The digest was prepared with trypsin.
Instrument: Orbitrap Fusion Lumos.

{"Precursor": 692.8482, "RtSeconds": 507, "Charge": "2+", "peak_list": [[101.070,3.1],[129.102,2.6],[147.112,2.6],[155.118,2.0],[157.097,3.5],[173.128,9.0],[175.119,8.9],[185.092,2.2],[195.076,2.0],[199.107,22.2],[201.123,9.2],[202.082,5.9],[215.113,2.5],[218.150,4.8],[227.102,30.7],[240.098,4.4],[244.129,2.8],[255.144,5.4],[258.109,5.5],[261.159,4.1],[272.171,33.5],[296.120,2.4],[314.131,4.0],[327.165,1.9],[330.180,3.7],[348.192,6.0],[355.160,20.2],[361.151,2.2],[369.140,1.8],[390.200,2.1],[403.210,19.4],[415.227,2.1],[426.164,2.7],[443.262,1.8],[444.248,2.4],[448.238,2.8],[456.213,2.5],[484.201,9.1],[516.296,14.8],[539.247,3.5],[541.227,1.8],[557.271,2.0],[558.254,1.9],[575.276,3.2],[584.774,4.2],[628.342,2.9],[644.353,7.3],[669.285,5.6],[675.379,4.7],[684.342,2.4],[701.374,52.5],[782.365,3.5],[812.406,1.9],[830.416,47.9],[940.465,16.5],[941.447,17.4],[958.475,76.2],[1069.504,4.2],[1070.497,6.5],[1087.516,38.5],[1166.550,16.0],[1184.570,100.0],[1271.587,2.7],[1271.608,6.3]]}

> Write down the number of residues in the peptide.
The peptide has 12 residues.

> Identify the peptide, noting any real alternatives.
LSPEQEGQLMPR [confident, 99%]

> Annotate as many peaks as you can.
y1 at 175.119 | y2 at 272.171 | y3 at 403.210 | y4 at 516.296 | y5 at 644.353 | y6 at 701.374 | y7 at 830.416 | y8 at 958.475 | y9 at 1087.516 | y10 at 1184.570 | y11 at 1271.608 | b2 at 201.123 | y2-17 at 255.144 | y7-18 at 812.406 | y8-18 at 940.465 | y8-17 at 941.447 | y9-18 at 1069.504 | y9-17 at 1070.497 | y10-18 at 1166.550 | a2 at 173.128 | internal-SP-28 at 157.097 | internal-SP at 185.092 | internal-PE-28 at 199.107 | internal-PE at 227.102 | internal-EQ-18 at 240.098 | internal-EQ at 258.109 | internal-SPE at 314.131 | internal-PEQ at 355.160 | internal-PEQE at 484.201 | internal-PEQEG at 541.227 | internal-PEQEGQ at 669.285 | Q immonium at 101.070

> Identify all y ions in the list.
y1, y2, y3, y4, y5, y6, y7, y8, y9, y10 and y11.